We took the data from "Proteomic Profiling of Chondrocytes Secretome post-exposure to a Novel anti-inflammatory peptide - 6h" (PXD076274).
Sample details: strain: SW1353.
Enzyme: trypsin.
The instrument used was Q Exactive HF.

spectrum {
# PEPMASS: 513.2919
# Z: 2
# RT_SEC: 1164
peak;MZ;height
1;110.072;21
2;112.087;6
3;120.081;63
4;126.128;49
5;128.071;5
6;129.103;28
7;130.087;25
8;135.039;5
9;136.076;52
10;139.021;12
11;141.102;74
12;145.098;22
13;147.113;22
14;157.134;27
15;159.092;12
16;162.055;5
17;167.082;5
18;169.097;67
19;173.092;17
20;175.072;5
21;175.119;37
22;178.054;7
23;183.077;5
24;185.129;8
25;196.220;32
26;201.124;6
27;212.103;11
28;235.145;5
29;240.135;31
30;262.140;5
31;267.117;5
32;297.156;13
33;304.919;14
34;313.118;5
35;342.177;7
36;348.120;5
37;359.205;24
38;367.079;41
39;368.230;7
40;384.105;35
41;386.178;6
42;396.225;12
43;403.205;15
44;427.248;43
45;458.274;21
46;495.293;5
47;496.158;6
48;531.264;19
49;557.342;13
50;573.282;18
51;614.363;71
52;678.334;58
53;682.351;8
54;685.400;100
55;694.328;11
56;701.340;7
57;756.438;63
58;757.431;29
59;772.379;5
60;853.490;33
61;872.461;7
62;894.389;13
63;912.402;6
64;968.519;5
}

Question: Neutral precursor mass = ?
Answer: 1024.569 Da; that is (m/z − 1.00728) times 2.

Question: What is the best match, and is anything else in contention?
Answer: TAPAAGVVPSR
Reliability: 99%

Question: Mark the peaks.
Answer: 175.119: y1, 359.205: y3, 458.274: y4, 557.342: y5, 614.363: y6, 685.400: y7, 756.438: y8, 853.490: y9, 427.248: y9^2+, 173.092: b2, 342.177: y3-NH3, 145.098: a2, 240.135: internal APA, 297.156: internal PAAG, 396.225: internal PAAGV, 495.293: internal PAAGVV, 112.087: immonium R-NH3

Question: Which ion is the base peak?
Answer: m/z 685.400 is labelled y7, which refers to the last 7 residues (AGVVPSR), charge 1+.

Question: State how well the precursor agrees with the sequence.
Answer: Since the calculated m/z is 513.2905, the error works out to +2.6 ppm.

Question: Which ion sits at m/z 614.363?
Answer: Peak m/z 614.363 -> y6: the last 6 residues (GVVPSR), charge 1+.

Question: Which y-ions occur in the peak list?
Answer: y1, y3, y4, y5, y6, y7, y8 and y9.